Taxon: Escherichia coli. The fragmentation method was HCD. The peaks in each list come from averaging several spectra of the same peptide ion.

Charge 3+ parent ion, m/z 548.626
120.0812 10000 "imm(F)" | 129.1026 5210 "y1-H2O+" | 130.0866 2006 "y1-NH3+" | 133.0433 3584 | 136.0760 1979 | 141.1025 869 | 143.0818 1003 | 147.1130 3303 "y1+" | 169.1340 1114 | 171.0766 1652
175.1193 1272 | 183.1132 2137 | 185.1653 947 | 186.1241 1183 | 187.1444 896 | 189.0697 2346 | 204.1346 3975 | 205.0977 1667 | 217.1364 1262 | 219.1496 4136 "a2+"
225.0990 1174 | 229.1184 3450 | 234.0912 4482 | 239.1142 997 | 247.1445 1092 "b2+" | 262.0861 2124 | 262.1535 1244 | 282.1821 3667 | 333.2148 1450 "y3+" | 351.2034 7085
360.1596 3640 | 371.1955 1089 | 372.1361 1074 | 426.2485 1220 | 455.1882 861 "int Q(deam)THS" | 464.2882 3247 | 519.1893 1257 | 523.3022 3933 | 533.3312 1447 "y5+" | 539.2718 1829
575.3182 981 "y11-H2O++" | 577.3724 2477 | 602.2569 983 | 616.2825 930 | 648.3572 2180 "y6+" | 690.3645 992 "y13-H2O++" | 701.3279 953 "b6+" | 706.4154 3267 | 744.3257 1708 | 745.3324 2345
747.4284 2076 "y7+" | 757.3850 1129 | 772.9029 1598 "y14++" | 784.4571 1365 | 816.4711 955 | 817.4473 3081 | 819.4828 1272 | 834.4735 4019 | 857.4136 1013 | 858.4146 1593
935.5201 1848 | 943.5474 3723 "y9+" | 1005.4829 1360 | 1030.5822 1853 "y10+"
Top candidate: VFQ(deam)THSPVVDSISVK
Certainty: confident, 99%
Other candidates: none in contention
Monoisotopic mass: 1642.8566 Da
Matched intensity: 31%
Bond coverage: 9 of 14
From protein: Large ribosomal subunit protein bL19 (rplS, P0A7K6)
Protein positions: 73-87
Organism: Escherichia coli
Order taken from the database: Q3-H5, P7-V8, S11-I12, S13-V14